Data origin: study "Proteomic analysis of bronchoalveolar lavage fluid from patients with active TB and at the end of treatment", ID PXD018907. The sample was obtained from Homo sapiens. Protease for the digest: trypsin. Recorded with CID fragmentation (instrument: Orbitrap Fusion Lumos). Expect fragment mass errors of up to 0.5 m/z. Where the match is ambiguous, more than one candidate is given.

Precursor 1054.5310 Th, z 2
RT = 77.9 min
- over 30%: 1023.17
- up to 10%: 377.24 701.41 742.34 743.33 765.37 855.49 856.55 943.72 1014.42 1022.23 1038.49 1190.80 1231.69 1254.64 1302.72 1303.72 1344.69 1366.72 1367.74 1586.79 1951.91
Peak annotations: 765.37 [y4] | 1038.49 [y6 +C[Carbamidomethyl]I] | 1366.72 [y9 +LSQ] | 377.24 [b1 +[TMT6plex]-F] | 742.34 [b4 +SYD] | 855.49 [b5 +L] | 743.33 [b4 isotope]
Rank 1: [TMT6plex]-FSYDLSQC[Carbamidomethyl]INQM[Oxidation]K[TMT6plex]
Match confidence: 90%
PTMs: a TMT 6/10/11-plex tag on the N-terminus, carbamidomethylation on C8, oxidation on M12 and a TMT 6/10/11-plex tag on K13
Elemental formula: C86[13C]8H148N20[15N]2O28S2
Monoisotopic mass: 2107.0484 Da
Mass error: -0.4 ppm
Intensity explained: 13%
Backbone bonds with an ion: 5 of 12
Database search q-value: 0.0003
Neutral mass: 2107.047 Da
Stretches of unproven order: S2-D4, S6-Q7, C8-I9, N10-K13